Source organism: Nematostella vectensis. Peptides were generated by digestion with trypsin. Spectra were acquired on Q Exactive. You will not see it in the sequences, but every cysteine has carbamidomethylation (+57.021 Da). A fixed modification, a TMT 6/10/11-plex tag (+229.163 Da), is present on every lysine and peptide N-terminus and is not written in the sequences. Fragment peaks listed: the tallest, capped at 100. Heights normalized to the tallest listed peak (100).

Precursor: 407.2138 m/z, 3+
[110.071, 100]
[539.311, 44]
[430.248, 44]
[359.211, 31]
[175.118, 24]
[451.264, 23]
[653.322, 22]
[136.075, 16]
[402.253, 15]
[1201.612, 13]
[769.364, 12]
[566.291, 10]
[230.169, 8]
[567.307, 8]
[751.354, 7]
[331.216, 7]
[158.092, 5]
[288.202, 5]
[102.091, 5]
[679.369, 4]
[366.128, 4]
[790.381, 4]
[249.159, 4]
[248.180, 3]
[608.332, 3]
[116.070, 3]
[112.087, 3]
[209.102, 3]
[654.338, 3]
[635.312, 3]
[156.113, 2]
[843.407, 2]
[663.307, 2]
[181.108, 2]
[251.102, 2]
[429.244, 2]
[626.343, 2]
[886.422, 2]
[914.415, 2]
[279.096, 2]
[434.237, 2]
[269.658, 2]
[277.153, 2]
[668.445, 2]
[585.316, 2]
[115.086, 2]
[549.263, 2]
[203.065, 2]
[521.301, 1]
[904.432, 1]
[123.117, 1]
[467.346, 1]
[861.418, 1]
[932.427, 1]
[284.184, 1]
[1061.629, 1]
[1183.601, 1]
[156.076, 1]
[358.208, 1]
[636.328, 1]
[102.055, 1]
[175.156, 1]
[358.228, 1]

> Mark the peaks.
y1 (175.118); y2 (288.202); y3 (451.264); y4 (566.291); y5 (653.322); y6 (790.381); y7 (861.418); b1 (359.211); b2 (430.248); b3 (567.307); b4 (654.338); b5 (769.364); b6 (932.427); y1-NH3 (158.092); y3-NH3 (434.237); y4-NH3 (549.263); y5-H2O (635.312); y7-H2O (843.407); b4-H2O (636.328); b5-H2O (751.354); b6-H2O (914.415); a1 (331.216); a2 (402.253); a3 (539.311); a4 (626.343); a6 (904.432); int AH-CO (181.108); int SD (203.065); int AH (209.102); int YL-CO (249.159); int DY-CO (251.102); int YL (277.153); int DY (279.096); int SDY (366.128); immonium E (102.055); immonium H (110.071); immonium R-NH3 (112.087); immonium Y (136.075); whole tag (230.169)

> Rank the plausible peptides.
EAHSDYLR
Match confidence: confident

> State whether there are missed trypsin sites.
None present.

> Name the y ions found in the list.
y1, y2, y3, y4, y5, y6 and y7.